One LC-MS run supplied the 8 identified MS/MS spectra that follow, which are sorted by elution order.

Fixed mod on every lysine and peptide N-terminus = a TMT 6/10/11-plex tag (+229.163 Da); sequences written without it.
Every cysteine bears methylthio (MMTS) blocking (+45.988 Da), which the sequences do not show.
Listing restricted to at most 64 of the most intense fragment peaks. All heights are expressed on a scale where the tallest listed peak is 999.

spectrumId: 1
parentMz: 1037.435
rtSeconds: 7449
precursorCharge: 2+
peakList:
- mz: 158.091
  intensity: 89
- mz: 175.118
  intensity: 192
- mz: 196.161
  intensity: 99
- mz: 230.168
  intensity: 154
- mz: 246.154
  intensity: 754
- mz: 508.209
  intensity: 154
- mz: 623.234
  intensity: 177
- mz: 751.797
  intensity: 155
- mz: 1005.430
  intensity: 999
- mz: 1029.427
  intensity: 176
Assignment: CEDM(+15.99)SVNQDLADTDAR 0.90
Modifications: oxidation on M4; Elemental formula: C77[13C]4H133N22[15N]O34S3; Intensity explained: 52%; Source protein: Annexin A1 (Anxa1, P07150); Protein positions: 189-204; Residues whose order the peaks leave open: C1-E2, M4-D14
Marked peaks: 158.091 y1-NH3; 175.118 y1; 230.168 cleaved tag; 246.154 y2; 508.209 b2; 623.234 b3

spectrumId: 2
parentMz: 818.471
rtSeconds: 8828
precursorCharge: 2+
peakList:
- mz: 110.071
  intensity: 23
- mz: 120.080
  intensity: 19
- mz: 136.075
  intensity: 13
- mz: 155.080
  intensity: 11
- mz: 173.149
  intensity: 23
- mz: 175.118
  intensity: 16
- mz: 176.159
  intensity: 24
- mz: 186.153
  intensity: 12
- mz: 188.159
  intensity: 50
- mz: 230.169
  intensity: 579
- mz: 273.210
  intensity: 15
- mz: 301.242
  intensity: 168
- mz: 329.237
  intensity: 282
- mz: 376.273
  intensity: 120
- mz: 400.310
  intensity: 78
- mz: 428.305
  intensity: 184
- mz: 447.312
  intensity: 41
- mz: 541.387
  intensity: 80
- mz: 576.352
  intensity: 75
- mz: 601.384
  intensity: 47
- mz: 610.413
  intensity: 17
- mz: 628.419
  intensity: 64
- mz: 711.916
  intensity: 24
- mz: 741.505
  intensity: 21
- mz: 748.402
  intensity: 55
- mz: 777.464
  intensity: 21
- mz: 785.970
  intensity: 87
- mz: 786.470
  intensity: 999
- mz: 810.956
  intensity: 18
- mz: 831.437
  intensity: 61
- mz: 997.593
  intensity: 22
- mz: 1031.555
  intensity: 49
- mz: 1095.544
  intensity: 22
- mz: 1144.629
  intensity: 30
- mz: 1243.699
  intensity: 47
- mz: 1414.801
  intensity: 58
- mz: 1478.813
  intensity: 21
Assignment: VVLSLM(+15.99)GDEAK 0.99
Modifications: oxidation on M6; Elemental formula: C66[13C]8H128N14[15N]2O22S; Intensity explained: 85%; Source protein: A-kinase anchor protein 1, mitochondrial (Akap1, O88884); Protein positions: 127-137; Residues whose order the peaks leave open: G7-D8
Marked peaks: 230.169 cleaved tag; 301.242 a1; 329.237 b1; 376.273 y1; 400.310 a2; 428.305 b2; 447.312 y2; 541.387 b3; 576.352 y3; 610.413 b4-H2O; 628.419 b4; 741.505 b5; 748.402 y5; 786.470 precursor-CH4SO^2; 831.437 y6-CH4SO; 1031.555 y8-CH4SO; 1095.544 y8; 1144.629 y9-CH4SO; 1243.699 y10-CH4SO

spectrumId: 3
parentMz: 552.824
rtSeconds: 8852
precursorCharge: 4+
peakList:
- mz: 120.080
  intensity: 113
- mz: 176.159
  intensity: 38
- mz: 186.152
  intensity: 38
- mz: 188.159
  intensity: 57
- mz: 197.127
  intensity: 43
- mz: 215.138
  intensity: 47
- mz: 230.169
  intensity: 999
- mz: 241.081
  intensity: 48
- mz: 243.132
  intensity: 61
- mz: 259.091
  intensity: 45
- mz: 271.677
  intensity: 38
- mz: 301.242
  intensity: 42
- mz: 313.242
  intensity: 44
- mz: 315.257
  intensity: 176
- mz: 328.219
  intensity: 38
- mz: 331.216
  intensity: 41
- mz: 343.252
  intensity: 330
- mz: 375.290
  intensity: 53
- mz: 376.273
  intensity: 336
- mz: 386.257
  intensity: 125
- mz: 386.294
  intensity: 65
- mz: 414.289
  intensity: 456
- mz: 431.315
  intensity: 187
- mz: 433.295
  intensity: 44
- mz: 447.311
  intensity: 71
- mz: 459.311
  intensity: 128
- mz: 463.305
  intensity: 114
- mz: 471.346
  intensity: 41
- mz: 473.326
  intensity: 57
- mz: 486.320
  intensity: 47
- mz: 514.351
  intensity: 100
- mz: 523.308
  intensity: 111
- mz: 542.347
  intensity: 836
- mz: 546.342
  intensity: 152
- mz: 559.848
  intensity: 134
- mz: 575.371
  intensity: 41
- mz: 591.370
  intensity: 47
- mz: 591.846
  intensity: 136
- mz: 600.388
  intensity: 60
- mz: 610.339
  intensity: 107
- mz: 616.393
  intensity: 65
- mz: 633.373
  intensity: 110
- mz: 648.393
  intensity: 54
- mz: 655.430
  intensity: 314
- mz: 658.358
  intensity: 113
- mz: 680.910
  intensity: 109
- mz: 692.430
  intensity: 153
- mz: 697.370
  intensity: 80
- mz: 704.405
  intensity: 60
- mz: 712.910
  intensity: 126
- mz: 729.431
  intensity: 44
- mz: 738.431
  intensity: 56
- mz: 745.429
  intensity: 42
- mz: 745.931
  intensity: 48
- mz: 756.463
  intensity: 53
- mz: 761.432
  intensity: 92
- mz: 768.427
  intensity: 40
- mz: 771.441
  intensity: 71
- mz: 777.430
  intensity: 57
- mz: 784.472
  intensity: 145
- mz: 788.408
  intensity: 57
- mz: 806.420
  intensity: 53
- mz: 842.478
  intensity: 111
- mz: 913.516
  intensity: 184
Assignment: IAQLEEIKQSSM(+15.99)K 0.99
Modifications: oxidation on M12; Elemental formula: C88[13C]12H173N20[15N]3O29S; Intensity explained: 78%; Source protein: ATP synthase peripheral stalk subunit b, mitochondrial (Atp5pb, P19511); Protein positions: 132-144; Residues whose order the peaks leave open: none
Marked peaks: 215.138 int LE-CO; 230.169 cleaved tag; 241.081 int EE-H2O; 243.132 int LE; 259.091 int EE; 315.257 a1; 343.252 b1; 376.273 y1; 386.294 a2; 414.289 b2; 459.311 y2-CH4SO; 471.346 int IK; 486.320 int KQ; 514.351 a3; 523.308 y2; 542.347 b3; 546.342 y3-CH4SO; 559.848 y6-CH4SO^2; 591.846 y6^2; 600.388 int EIK; 610.339 y3; 616.393 y7-CH4SO^2; 633.373 y4-CH4SO; 648.393 y7^2; 655.430 b4; 680.910 y8-CH4SO^2; 692.430 b8^2; 697.370 y4; 712.910 y8^2; 729.431 int EEIK; 745.429 y9-CH4SO^2; 745.931 y9-CH4SO^2+i; 756.463 b9^2; 761.432 y5-CH4SO; 768.427 y9-H2O^2; 777.430 y9^2; 784.472 b5; 913.516 b6

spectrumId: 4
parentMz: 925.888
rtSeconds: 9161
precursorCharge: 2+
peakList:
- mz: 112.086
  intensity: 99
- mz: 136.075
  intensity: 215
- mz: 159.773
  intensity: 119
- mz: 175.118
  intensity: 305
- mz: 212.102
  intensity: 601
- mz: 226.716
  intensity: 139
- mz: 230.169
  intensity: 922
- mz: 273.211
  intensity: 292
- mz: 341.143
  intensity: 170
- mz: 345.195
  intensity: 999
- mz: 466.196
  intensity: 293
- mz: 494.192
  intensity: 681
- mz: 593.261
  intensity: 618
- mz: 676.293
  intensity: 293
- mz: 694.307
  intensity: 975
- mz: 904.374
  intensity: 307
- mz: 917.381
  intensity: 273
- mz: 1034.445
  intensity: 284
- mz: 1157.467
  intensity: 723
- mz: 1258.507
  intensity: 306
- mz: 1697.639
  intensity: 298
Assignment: DCVTPNEYTAACSR 0.90
Modifications: only the fixed ones; Elemental formula: C71[13C]4H120N19[15N]O26S4; Intensity explained: 87%; Residues whose order the peaks leave open: P5-E7, Y8-S13
Marked peaks: 112.086 immonium R-NH3; 136.075 immonium Y; 175.118 y1; 212.102 int PN; 230.169 cleaved tag; 341.143 int PNE; 345.195 b1; 466.196 a2; 494.192 b2; 593.261 b3; 676.293 b4-H2O; 694.307 b4; 917.381 precursor-NH3^2; 1034.445 b7; 1157.467 y10; 1258.507 y11

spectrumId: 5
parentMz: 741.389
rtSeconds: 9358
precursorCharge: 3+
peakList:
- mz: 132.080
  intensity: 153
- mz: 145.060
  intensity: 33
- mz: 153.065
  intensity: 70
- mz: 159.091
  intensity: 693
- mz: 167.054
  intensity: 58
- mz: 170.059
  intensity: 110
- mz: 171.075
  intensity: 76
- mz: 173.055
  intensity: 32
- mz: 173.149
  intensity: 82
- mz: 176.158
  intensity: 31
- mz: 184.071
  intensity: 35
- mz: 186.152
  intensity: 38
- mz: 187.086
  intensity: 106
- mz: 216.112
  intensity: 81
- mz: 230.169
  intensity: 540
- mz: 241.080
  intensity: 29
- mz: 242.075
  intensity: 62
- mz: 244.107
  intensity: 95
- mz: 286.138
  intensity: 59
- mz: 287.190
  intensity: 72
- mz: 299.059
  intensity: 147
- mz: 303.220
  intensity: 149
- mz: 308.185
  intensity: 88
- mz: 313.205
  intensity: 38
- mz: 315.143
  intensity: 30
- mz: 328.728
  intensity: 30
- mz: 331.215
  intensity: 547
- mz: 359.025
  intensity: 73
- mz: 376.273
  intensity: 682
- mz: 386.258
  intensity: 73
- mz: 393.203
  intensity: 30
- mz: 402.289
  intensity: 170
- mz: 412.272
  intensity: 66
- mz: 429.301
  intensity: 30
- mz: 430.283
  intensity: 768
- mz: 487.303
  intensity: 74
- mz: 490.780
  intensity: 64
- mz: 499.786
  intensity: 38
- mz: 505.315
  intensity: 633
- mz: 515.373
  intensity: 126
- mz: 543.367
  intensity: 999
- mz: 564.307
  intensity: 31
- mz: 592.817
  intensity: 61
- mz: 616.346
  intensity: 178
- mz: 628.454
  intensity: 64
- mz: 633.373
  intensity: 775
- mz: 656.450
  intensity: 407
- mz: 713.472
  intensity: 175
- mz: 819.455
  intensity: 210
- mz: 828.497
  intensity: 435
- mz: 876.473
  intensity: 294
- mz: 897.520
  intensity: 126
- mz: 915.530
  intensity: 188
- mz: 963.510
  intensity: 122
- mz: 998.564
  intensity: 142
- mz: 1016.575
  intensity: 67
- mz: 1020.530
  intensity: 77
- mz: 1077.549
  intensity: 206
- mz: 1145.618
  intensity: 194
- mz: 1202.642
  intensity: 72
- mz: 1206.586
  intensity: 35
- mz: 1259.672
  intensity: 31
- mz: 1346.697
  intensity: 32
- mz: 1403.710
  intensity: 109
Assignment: TVLLGDSTEGGSGWQEK 0.99
Modifications: only the fixed ones; Elemental formula: C91[13C]8H158N22[15N]2O33; Intensity explained: 86%; Residues whose order the peaks leave open: none
Marked peaks: 145.060 int GS; 159.091 immonium W; 173.055 int GD; 216.112 int GW-CO; 230.169 cleaved tag; 244.107 int GW; 286.138 int LGD; 303.220 a1; 308.185 y3-H2O^2; 315.143 int WQ; 331.215 b1; 376.273 y1; 402.289 a2; 412.272 b2-H2O; 430.283 b2; 487.303 y2-H2O; 505.315 y2; 515.373 a3; 543.367 b3; 616.346 y3-NH3; 628.454 a4; 633.373 y3; 656.450 b4; 713.472 b5; 819.455 y4; 828.497 b6; 876.473 y5; 897.520 b7-H2O; 915.530 b7; 963.510 y6; 998.564 b8-H2O; 1016.575 b8; 1020.530 y7; 1077.549 y8; 1145.618 b9; 1202.642 b10; 1206.586 y9; 1259.672 b11; 1346.697 b12; 1403.710 b13

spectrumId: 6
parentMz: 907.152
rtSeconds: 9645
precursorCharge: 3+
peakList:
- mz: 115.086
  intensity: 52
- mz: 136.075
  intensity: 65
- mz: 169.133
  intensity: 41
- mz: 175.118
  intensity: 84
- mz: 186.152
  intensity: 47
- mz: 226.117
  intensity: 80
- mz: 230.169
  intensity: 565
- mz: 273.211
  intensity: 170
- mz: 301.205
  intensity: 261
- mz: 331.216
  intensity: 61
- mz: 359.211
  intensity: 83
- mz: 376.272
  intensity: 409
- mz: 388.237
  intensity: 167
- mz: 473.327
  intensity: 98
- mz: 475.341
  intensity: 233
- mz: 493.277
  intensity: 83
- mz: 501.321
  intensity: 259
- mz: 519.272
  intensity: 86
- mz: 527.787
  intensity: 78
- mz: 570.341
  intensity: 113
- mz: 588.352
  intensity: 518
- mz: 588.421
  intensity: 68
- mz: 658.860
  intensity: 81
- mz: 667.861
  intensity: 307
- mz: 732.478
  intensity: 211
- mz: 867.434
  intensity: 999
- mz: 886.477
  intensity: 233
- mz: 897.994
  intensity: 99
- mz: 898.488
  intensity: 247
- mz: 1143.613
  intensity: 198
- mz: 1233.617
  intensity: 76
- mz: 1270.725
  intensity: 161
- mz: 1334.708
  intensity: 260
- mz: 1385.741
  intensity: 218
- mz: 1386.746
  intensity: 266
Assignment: ASISPSNVSALEPQTEM(+15.99)GSIVK 0.99
Modifications: oxidation on M17; Elemental formula: C111[13C]8H201N27[15N]2O40S; Intensity explained: 68%; Source protein: Reticulon-4 (Rtn4, Q9JK11); Protein positions: 919-940; Residues whose order the peaks leave open: P5-N7, V8-A10, L11-E12, P13-M17, G18-S19
Marked peaks: 226.117 int PQ; 230.169 cleaved tag; 273.211 a1; 301.205 b1; 376.272 y1; 388.237 b2; 473.327 a3; 475.341 y2; 501.321 b3; 570.341 b4-H2O; 588.352 b4; 588.421 y3; 658.860 y10-H2O^2; 667.861 y10^2; 732.478 y5; 886.477 b7; 1143.613 b10; 1334.708 y10; 1385.741 b12; 1386.746 b12+i

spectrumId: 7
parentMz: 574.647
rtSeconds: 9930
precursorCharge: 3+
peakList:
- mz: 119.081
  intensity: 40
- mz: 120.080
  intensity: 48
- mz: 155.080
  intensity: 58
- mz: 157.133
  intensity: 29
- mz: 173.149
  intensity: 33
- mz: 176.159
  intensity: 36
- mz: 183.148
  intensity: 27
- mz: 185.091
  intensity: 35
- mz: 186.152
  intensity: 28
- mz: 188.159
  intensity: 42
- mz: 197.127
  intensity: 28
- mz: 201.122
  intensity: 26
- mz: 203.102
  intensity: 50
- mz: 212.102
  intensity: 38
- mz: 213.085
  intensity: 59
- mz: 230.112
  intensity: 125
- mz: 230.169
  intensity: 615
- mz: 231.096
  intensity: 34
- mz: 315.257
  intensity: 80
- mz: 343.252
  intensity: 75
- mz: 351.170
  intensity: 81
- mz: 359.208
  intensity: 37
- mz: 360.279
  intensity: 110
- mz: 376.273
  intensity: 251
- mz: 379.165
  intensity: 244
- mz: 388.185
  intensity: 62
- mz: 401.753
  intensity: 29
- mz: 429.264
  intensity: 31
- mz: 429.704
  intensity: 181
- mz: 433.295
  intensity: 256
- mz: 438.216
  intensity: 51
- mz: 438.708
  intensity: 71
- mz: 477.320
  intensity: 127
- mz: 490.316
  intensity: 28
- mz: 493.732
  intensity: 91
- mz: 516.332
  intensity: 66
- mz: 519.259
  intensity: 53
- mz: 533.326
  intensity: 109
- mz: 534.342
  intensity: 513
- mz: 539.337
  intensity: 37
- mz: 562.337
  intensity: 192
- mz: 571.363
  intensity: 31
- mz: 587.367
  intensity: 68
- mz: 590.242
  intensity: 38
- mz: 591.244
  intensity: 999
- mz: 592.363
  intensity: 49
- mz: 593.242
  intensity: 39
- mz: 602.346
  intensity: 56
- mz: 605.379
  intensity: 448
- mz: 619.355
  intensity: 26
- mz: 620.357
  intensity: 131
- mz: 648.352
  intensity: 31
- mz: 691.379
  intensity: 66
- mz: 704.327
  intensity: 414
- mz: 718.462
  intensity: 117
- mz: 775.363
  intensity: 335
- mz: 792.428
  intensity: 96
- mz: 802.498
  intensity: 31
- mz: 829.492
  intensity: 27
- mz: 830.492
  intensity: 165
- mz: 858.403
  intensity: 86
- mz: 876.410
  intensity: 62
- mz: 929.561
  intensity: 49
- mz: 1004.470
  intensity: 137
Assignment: CPDIATQLAGTK 0.99
Modifications: only the fixed ones; Elemental formula: C68[13C]8H130N16[15N]2O22S2; Intensity explained: 64%; Source protein: Glutathione synthetase (Gss, P46413); Protein positions: 294-305; Residues whose order the peaks leave open: P2-D3
Marked peaks: 185.091 int PD-CO; 212.102 int TQ-H2O; 213.085 int PD; 230.112 int TQ; 230.169 cleaved tag; 351.170 a1; 376.273 y1; 379.165 b1; 477.320 y2; 516.332 y3-H2O; 534.342 y3; 587.367 y4-H2O; 591.244 b3; 605.379 y4; 704.327 b4; 718.462 y5; 775.363 b5; 829.492 y6-NH3; 858.403 b6-H2O; 876.410 b6; 929.561 y7-H2O; 1004.470 b7

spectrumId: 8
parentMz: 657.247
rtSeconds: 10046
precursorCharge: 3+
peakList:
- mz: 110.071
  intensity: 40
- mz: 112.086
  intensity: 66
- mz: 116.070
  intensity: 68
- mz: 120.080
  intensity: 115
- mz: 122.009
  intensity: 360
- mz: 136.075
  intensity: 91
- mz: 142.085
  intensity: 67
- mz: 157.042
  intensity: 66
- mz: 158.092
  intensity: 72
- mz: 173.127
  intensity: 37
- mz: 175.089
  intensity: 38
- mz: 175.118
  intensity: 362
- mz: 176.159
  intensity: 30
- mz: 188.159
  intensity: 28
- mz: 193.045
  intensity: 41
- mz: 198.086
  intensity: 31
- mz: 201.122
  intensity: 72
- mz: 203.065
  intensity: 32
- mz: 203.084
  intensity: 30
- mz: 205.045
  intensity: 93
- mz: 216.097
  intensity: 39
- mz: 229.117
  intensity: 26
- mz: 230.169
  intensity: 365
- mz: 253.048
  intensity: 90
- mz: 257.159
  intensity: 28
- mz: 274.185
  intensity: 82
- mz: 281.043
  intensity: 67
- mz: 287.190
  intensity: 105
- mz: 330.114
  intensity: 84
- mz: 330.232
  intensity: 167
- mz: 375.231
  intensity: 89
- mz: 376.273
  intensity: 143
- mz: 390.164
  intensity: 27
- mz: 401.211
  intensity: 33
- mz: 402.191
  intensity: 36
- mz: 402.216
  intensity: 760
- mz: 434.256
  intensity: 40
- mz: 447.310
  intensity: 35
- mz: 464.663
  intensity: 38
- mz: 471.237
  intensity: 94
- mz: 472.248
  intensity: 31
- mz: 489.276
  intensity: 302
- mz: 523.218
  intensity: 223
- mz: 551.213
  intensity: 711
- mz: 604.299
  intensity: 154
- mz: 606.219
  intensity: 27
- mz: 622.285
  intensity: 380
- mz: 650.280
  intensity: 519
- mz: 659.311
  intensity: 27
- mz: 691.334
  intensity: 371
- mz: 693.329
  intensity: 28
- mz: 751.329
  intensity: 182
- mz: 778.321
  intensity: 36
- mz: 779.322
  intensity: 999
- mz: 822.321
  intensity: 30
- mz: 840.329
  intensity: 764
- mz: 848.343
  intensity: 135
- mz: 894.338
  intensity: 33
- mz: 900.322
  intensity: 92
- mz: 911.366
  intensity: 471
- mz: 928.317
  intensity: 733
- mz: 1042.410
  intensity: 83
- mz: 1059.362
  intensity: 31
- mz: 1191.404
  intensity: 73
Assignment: GDCVECMACSDNTVR 0.99
Modifications: only the fixed ones; Elemental formula: C70[13C]4H125N20[15N]O27S7; Intensity explained: 81%; Residues whose order the peaks leave open: none
Marked peaks: 112.086 immonium R-NH3; 158.092 y1-NH3; 173.127 int TV-CO; 175.089 int MA-CO; 175.118 y1; 198.086 int NT-H2O; 201.122 int TV; 203.065 int SD; 203.084 int MA; 216.097 int NT; 229.117 int VE; 230.169 cleaved tag; 253.048 int CM-CO; 257.159 y2-NH3; 274.185 y2; 281.043 int CM; 287.190 b1; 375.231 y3; 402.216 b2; 472.248 y4-NH3; 489.276 y4; 523.218 a3; 551.213 b3; 604.299 y5; 622.285 a4; 650.280 b4; 691.334 y6; 751.329 a5; 779.322 b5; 822.321 y7-H2O; 840.329 y7; 894.338 y8-NH3; 900.322 a6; 911.366 y8; 928.317 b6; 1042.410 y9; 1059.362 b7; 1191.404 y10

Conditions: The study's record names Mus musculus and Rattus norvegicus. Proteins digested with trypsin, TMT 10-plex labelled, pooled, high-pH RP fractionated; biotinylated (formerly S-nitrosated) peptides enriched by avidin affinity; nano-LC C18 on Orbitrap, data-dependent CID MS/MS. Proteins were proteolysed with trypsin. MS instrument: Q Exactive HF.